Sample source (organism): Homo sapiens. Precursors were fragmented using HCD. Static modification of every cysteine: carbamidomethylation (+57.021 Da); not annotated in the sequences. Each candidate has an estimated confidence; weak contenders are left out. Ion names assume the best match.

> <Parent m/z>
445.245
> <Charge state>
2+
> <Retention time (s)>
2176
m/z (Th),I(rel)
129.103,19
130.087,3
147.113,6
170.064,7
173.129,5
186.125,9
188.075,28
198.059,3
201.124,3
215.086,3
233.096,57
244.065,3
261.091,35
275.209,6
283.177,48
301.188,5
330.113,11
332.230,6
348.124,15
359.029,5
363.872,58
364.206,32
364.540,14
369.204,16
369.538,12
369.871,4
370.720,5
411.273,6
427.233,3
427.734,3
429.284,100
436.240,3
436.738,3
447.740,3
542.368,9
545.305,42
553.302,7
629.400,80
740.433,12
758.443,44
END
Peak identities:
147.11,y1 +K
275.21,y2 +K
332.23,y3 +G
429.28,y4 +P
542.37,y5 +L
629.40,y6 +S
758.44,y7 +E
261.09,b2 +ME
348.12,b3 +S
129.10,y1-H2O
130.09,y1-NH3
411.27,y4-H2O
740.43,y7-H2O
370.72,y7-H2O++
330.11,b3-H2O
233.10,a2
436.24,precursor-H2O++
173.13,SL-CO internal
186.13,GK internal
201.12,SL internal
283.18,PGK internal
Proposed peptide: MESLPGKK
Assignment confidence: 99%
Other possibilities: none
Modifications: none; Chemical formula: C38H68N10O12S; Cleavages seen: 7 of 7